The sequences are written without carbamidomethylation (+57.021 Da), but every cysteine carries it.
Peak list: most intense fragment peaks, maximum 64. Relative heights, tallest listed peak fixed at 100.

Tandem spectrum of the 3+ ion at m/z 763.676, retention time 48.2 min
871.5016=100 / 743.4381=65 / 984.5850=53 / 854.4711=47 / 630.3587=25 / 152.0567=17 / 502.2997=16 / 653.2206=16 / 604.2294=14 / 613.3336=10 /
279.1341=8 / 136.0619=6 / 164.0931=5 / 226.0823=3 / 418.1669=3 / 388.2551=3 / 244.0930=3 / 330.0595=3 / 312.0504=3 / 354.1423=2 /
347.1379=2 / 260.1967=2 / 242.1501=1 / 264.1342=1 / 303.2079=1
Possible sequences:
* AAHQES[+79.9663]DNENEIQIQNQLK | 0.90
Elemental formula: C90H146N29O39P; Theoretical neutral mass: 2288.0070 Da; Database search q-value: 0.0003; Species: Mus musculus; Precursor neutral mass: 2288.006 Da; Stretches of unproven order: A1-E11, L18-K19
Assigned peaks: 226.0823 NE-H2O internal, 242.1501 IQ internal, 244.0930 NE internal, 260.1967 y2, 388.2551 y3, 418.1669 b8-H3PO4++, 502.2997 y4, 604.2294 b11-H3PO4++, 613.3336 y5-NH3, 630.3587 y5, 653.2206 b11++, 743.4381 y6, 854.4711 y7-NH3, 871.5016 y7, 984.5850 y8

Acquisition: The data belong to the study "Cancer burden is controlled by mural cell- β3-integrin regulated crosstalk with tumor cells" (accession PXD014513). The sample was obtained from Mus musculus. Sample details: extract: TiO2 phosphopeptide enrichment. Enzyme: trypsin. Spectra from Q Exactive Plus.